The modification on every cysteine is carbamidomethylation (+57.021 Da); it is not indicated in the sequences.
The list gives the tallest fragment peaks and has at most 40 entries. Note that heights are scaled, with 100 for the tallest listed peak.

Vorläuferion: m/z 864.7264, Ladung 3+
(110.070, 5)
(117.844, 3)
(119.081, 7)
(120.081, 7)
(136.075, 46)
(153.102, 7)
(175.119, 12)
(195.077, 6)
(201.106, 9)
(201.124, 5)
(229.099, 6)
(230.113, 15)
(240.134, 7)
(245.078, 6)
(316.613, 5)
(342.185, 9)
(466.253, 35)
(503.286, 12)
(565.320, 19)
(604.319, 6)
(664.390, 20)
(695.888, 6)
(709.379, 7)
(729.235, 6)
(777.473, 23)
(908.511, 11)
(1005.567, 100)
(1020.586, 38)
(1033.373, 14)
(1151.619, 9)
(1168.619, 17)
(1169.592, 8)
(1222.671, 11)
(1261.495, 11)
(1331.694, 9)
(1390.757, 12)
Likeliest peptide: TQEDEDEADVEYYPMLVVPGHR
P(correct): 99%
Calculated monoisotopic mass: 2591.1486 Da; Share of listed intensity explained: 64%; Bond coverage: 9 of 21; Source protein: PGAP1 family protein (TGME49_205040, S8GDV6); Observed mass: 2591.157 Da; Residues whose order the peaks leave open: T1-Q2, E3-E11, P19-H21
Ions assigned: Imm-H 110.070, Imm-Y 136.075, y1 175.119, PM-CO internal 201.106, PM internal 229.099, b2 230.113, ED internal 245.078, PML internal 342.185, y4 466.253, y9^2+ 503.286, y5 565.320, y6 664.390, y7 777.473, y8 908.511, y9 1005.567, y11 1331.694

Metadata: Species: Toxoplasma gondii ME49. Sample conditions: strain: ME49; extract: in-gel tryptic digest. Enzyme used for proteolysis: trypsin. Which instrument? Orbitrap Eclipse.